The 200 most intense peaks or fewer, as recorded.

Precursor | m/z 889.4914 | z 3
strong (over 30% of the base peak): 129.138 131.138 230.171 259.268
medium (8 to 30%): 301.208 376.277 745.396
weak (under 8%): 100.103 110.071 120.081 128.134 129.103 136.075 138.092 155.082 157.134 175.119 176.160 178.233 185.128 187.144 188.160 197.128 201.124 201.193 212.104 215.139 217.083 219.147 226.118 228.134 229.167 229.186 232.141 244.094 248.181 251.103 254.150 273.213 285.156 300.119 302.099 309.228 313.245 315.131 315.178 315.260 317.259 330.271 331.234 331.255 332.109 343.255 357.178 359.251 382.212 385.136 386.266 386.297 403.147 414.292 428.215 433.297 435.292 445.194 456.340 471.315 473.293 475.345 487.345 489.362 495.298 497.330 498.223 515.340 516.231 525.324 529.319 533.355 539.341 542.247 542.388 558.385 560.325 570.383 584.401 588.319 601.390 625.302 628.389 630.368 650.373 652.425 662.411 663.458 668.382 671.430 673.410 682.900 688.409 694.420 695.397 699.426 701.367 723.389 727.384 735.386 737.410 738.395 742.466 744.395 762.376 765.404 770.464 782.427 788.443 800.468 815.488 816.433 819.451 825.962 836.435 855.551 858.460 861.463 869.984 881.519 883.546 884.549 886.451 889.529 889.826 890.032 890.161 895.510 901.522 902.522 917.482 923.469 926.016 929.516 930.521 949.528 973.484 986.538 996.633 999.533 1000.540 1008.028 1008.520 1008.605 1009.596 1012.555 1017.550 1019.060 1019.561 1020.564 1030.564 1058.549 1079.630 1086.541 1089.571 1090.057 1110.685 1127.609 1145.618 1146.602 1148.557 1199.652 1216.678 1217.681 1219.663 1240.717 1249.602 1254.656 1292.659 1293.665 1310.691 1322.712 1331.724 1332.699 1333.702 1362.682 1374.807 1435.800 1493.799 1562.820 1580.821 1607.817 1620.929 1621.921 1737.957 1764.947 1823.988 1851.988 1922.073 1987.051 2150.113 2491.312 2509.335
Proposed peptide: (tmt)-ALTDDALTFDK(tmt)DSYYIK(tmt) 99%
Modified residues: a TMT 6/10/11-plex tag on the N-terminus, a TMT 6/10/11-plex tag on K11 and a TMT 6/10/11-plex tag on K17 | Error: +2.4 ppm | Protein match: Chaperone protein HtpG (htpG, P46208) | Position in protein: 47-63 | Observed mass: 2665.452 Da | Order not shown by the fragments: F9-D10
Ions assigned:
120.081,imm(F)
128.134,reporter
129.138,reporter
131.138,reporter
136.075,imm(Y)
230.171,cleaved tag
273.213,a(1)
301.208,b(1)
302.099,internal-DDA
332.109,internal-TDD
359.251,y(1)-NH3
376.277,y(1)
386.297,a(2)
403.147,internal-TDDA
414.292,b(2)
445.194,internal-LTDD
487.345,a(3)
489.362,y(2)
497.330,b(3)-H2O
515.340,b(3)
560.325,internal-K(tmt)DS
588.319,internal-DK(tmt)D
630.368,b(4)
652.425,y(3)
723.389,internal-K(tmt)DSY
727.384,b(5)-H2O
735.386,internal-FDK(tmt)D
745.396,b(5)
815.488,y(4)
816.433,b(6)
901.522,a(7)
902.522,y(5)
917.482,b(13)-H2O++
926.016,y(11)++
929.516,b(7)
930.521,b(7) isotope
999.533,y(6)-H2O
1000.540,y(6)-H2O isotope
1008.028,b(14)++
1012.555,b(8)-H2O
1017.550,y(6)
1019.060,y(13)++
1019.561,y(13)++ isotope
1030.564,b(8)
1292.659,b(10)
1293.665,b(10) isotope
1374.807,y(7)
1737.957,y(10)
1764.947,b(12)
1823.988,a(13)
1851.988,b(13)
1922.073,y(12)

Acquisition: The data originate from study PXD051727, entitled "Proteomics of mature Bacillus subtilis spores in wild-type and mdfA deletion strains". The sample is from Bacillus subtilis PY79. Sample details: strain: PY79; material: mature spores; extract: high pH reversed-phase peptide fraction; fraction: 4. Peptides were generated by digestion with trypsin. For these measurements the instrument was Orbitrap Fusion.